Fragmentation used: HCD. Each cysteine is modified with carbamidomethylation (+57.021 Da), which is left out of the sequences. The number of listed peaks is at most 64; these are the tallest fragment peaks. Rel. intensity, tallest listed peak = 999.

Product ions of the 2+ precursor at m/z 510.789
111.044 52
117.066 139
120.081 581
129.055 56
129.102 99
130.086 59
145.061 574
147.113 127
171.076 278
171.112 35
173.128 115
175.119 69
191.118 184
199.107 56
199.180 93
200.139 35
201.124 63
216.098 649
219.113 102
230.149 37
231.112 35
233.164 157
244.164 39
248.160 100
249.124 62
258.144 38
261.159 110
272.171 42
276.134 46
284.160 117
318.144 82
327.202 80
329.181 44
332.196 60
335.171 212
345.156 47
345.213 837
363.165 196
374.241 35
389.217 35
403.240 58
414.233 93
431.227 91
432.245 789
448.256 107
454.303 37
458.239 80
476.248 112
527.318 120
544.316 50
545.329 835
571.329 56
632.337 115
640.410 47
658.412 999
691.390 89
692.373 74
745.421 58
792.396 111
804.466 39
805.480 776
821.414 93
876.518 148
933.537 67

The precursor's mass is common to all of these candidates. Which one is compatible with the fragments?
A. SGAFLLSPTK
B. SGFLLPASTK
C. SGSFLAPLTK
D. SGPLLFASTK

Best fit: A

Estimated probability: 0.99
What each peak is: 658.41 = y6+; 345.21 = y3+; 545.33 = y5+; 432.25 = y4+; 805.48 = y7+; 216.10 = b3+; 120.08 = immonium F; 145.06 = b2+; 335.17 = a4+; 363.17 = b4+; 191.12 = int. AF-CO; 233.16 = int. FL-CO; 876.52 = y8+; 117.07 = a2+; 147.11 = y1+; 527.32 = y5-H2O+; 173.13 = int. LS-CO; 476.25 = b5+; 261.16 = int. FL; 448.26 = a5+; 219.11 = int. AF; 248.16 = y2+; 129.10 = y1-H2O+; 414.23 = y4-H2O+; 458.24 = b5-H2O+; 327.20 = y3-H2O+; 933.54 = y9+; 201.12 = int. LS; 332.20 = int. AFL; 130.09 = y1-NH3+; 403.24 = y7++; 199.11 = int. PT; 571.33 = b6-H2O+; 345.16 = b4-H2O+; 276.13 = int. GAF; 230.15 = y2-H2O+; 374.24 = int. FLL; 171.11 = int. PT-CO; 389.22 = int. GAFL